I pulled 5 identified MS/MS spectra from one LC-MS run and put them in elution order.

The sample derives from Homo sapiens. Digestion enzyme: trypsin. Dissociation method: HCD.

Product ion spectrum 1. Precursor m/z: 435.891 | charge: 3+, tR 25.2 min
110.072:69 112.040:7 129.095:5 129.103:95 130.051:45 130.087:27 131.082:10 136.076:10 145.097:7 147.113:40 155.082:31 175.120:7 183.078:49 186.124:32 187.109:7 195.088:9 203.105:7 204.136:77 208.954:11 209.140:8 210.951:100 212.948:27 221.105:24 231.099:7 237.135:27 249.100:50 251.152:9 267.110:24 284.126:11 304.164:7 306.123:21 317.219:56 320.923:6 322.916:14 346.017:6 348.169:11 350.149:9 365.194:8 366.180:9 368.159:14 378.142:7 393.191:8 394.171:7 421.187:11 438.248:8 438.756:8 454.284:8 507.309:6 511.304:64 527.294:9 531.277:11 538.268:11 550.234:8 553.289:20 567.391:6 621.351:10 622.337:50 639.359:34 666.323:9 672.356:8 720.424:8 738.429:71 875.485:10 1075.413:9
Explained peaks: y1 +K 147.11, y2 +G 204.14, y3 +L 317.22, y4 +H 454.28, y5 +G 511.30, y6 +Q 639.36, y7 +V 738.43, y8 +H 875.49, y8(2+) 438.25, y10(2+) +TE 553.29, b1 +[Acetyl]-S 130.05, y1-H2O 129.10, y1-NH3 130.09, y2-H2O 186.12, y2-NH3 187.11, y6-NH3 622.34, b2-H2O 183.08, b3-H2O 284.13, b5-H2O 550.23, internal GH 195.09, internal TE-CO 203.11, internal HV-CO 209.14, internal TE 231.10, internal HV 237.14, internal EH-H2O 249.10, internal HL 251.15, internal EH 267.11, internal EHV-H2O 348.17, internal TEH-H2O 350.15, internal HVQ 365.19, internal EHV 366.18, internal TEH 368.16, imm(H) 110.07
Peptide matches: {"[Acetyl]-SATEHVQGHLGK": 0.99}
Mods: acetylation on the N-terminus
Protein's organism: Homo sapiens
Observed mass: 1304.651 Da
Residues the ladder does not order: T3-E4

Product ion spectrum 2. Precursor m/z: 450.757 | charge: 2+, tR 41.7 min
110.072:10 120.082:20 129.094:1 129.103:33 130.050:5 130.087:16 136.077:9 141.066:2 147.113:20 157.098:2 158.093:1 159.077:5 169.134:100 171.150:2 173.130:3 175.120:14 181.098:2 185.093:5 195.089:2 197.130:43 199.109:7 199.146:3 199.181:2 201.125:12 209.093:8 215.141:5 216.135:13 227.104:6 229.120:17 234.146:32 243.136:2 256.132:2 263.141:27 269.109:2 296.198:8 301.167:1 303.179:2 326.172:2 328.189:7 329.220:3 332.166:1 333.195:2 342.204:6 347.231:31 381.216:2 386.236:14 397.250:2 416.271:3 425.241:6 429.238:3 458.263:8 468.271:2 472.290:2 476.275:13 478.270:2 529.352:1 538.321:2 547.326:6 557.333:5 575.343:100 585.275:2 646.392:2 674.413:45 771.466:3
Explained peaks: y1 +K 147.11, y2 +S 234.15, y3 +L 347.23, y4 +E 476.28, y5 +V 575.34, y6 +V 674.41, y7 +P 771.47, y7(2+) 386.24, b1 +[Acetyl]-S 130.05, b2 +P 227.10, b3 +V 326.17, b4 +V 425.24, y1-H2O 129.10, y1-NH3 130.09, y2-H2O 216.14, y3-H2O 329.22, y4-H2O 458.26, y5-H2O 557.33, b2-H2O 209.09, a2 199.11, internal PV-CO 169.13, internal VV-CO 171.15, internal LS-CO 173.13, internal PV 197.13, internal VV 199.15, internal LS 201.13, internal EL-CO 215.14, internal VE 229.12, internal EL 243.14, internal PVV 296.20, internal VVE 328.19, internal VEL 342.20, internal VELS 429.24
Peptide matches: {"[Acetyl]-SPVVELSK": 0.99}
Mods: acetylation on the N-terminus
Protein's organism: Homo sapiens
Observed mass: 899.499 Da
Residues the ladder does not order: none

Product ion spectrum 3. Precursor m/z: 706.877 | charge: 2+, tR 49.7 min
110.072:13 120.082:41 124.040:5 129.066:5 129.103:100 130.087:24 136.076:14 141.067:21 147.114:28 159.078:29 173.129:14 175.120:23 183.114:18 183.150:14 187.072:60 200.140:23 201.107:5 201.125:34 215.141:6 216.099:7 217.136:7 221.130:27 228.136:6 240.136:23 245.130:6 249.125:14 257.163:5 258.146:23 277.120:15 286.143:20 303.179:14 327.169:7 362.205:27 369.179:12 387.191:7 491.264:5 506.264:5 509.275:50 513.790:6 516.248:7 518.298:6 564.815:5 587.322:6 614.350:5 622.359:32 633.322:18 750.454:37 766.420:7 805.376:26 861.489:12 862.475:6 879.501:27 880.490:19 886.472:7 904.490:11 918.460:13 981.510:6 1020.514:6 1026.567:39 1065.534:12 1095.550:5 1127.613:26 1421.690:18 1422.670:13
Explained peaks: y1 +K 147.11, y3 +SQ 362.21, y4 +F 509.28, y5 +I 622.36, y6 +K 750.45, y7 +E 879.50, y8 +F 1026.57, y8(2+) 513.79, y9 +T 1127.61, b2 +GE 187.07, b3 +V 286.14, b4 +T 387.19, b8 904.49, y1-H2O 129.10, y1-NH3 130.09, y2-H2O 257.16, y4-H2O 491.26, y7-H2O 861.49, y7-NH3 862.48, b4-H2O 369.18, b5-H2O 516.25, b8-H2O 886.47, a2 159.08, a3 258.15, internal VT-CO 173.13, internal VT-H2O 183.11, internal VT 201.13, internal SQ 216.10, internal TF-CO 221.13, internal TF 249.13, internal FE 277.12, internal TFEK 506.26, internal FEKI 518.30, imm(F) 120.08
Peptide matches: {"GEVTFEKIFSQK": 0.99}
Mods: none
Protein's organism: Homo sapiens
Observed mass: 1411.739 Da
Residues the ladder does not order: G1-E2, S10-Q11

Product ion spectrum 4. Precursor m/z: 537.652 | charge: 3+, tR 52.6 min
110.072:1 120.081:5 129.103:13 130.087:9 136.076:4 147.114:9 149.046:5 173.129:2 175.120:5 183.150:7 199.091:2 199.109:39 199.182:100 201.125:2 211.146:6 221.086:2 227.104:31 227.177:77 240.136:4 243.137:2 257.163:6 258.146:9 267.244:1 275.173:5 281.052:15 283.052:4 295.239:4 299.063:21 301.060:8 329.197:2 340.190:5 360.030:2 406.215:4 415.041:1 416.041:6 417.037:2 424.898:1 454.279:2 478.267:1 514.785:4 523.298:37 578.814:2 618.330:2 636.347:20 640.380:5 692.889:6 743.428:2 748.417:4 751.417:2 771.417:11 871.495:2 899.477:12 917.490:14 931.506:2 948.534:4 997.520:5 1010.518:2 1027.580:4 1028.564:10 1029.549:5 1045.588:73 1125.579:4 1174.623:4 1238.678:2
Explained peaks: y1 +K 147.11, y2 +Q 275.17, y3 +M 406.22, y6 +RSV 748.42, y8 +SI 948.53, y9 +P 1045.59, y9(2+) 523.30, y10 +E 1174.62, y11(2+) +P 636.35, y12(2+) +L 692.89, b2 +IL 227.18, y1-H2O 129.10, y1-NH3 130.09, y2-H2O 257.16, y2-NH3 258.15, y8-NH3 931.51, y9-H2O 1027.58, y9-NH3 1028.56, y9-NH3(2+) 514.79, y10-H2O(2+) 578.81, a2 199.18, internal SI-CO 173.13, internal LP-CO 183.15, internal PE-CO 199.11, internal SI 201.13, internal LP 211.15, internal PE 227.10, internal LPE 340.19, internal PSIR 454.28, internal PSIRSV 640.38
Peptide matches: {"ILLPEPSIRSVMQK": 0.99}
Mods: none
Protein's organism: Homo sapiens
Observed mass: 1609.934 Da
Residues the ladder does not order: S7-I8, R9-V11

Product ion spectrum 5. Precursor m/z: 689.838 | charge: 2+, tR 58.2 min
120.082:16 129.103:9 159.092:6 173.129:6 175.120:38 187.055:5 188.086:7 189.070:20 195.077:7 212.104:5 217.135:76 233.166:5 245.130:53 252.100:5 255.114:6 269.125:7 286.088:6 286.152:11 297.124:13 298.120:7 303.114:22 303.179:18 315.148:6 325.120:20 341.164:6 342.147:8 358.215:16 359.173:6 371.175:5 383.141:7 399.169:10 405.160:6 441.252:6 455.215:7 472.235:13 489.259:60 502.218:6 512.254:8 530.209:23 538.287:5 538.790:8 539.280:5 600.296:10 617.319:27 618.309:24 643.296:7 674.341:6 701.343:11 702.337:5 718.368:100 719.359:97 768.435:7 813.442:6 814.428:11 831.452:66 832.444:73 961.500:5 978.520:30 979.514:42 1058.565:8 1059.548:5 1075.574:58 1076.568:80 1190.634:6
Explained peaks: y1 +R 175.12, y2 +Q 303.18, y3 +W 489.26, y4 +Q[Deamidated] 618.31, y5 +T 719.36, y6 +L 832.44, y7 +F 979.51, y8 +P 1076.57, y8(2+) 538.79, y9 +N 1190.63, b2 +MG 189.07, b3 +N 303.11, y2-NH3 286.15, y3-NH3 472.24, y4-H2O 600.30, y5-H2O 701.34, y5-NH3 702.34, y6-H2O 814.43, y7-H2O 961.50, y8-H2O 1058.57, y8-NH3 1059.55, b3-NH3 286.09, b4-NH3 383.14, b5-NH3 530.21, b6-NH3 643.30, internal NP 212.10, internal PF-CO 217.14, internal PF 245.13, internal WQ 315.15, internal PFL 358.22, imm(F) 120.08, imm(W) 159.09
Peptide matches: {"MGNPFLTQ[Deamidated]WQR": 0.99}
Mods: deamidation on Q8
Protein's organism: Homo sapiens
Observed mass: 1377.661 Da
Residues the ladder does not order: M1-G2